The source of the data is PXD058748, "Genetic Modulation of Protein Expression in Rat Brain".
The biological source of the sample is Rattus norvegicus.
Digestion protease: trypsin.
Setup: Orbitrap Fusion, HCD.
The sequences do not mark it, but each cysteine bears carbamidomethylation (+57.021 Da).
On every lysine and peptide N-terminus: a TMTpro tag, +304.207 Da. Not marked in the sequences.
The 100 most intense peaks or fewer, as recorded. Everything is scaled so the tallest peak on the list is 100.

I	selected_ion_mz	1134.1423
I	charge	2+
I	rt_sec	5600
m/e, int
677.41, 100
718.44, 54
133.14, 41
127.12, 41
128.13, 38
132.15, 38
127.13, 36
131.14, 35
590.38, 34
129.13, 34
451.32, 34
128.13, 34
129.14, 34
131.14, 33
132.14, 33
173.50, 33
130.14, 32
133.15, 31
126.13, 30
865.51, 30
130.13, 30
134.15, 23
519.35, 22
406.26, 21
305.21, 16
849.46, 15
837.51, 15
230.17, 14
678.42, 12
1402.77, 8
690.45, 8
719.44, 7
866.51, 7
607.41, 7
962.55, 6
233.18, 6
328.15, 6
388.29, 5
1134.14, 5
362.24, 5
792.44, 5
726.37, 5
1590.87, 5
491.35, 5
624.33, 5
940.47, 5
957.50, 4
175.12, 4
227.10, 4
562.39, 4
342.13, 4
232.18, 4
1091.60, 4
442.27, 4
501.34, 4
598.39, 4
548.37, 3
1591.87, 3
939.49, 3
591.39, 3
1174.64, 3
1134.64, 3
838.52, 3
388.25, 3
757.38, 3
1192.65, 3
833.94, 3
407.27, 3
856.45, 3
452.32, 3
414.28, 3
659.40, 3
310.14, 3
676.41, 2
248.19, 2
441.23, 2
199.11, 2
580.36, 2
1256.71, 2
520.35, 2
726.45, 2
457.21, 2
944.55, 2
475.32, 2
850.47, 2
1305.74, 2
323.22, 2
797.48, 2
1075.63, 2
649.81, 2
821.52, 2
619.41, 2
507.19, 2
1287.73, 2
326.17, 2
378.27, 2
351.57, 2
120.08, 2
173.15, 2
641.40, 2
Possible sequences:
#1 TLAQFPETLLGDPEK, probability 0.99
Elemental formula: C91[13C]14H169N19[15N]4O31
Calculated monoisotopic mass: 2266.2706 Da
Precursor error: -0.2 ppm
Share of listed intensity explained: 86%
Protein's organism: Rattus norvegicus
Peaks accounted for: 677.41: y3; 718.44: b4; 133.14: reporter ion; 127.12: reporter ion; 128.13: reporter ion; 132.15: reporter ion; 127.13: reporter ion; 131.14: reporter ion; 590.38: b3; 129.13: reporter ion; 451.32: y1; 128.13: reporter ion; 129.14: reporter ion; 131.14: reporter ion; 132.14: reporter ion; 130.14: reporter ion; 133.15: reporter ion; 126.13: reporter ion; 865.51: b5; 130.13: reporter ion; 134.15: reporter ion; 519.35: b2; 406.26: b1; 305.21: tag ion; 849.46: y5; 837.51: a5; 678.42: y3 iso1; 1402.77: y10; 690.45: a4; 719.44: b4 iso1; 866.51: b5 iso1; 328.15: int PET; 1134.14: parent++; 792.44: y4; 1590.87: b12; 491.35: a2; 227.10: int PE; 562.39: a3; 342.13: int DPE; 1091.60: b7; 501.34: b2-H2O; 1591.87: b12 iso1; 591.39: b3 iso1; 1174.64: b8-H2O; 1134.64: parent++ iso1; 838.52: a5 iso1; 1192.65: b8; 407.27: b1 iso1; 452.32: y1 iso1; 659.40: y3-H2O; 310.14: int PET-H2O; 441.23: int PETL; 199.11: int PE-CO; 580.36: y2; 520.35: b2 iso1; 944.55: b6-H2O; 850.47: y5 iso1; 1305.74: b9; 1075.63: y7; 1287.73: b9-H2O; 378.27: a1; 120.08: imm F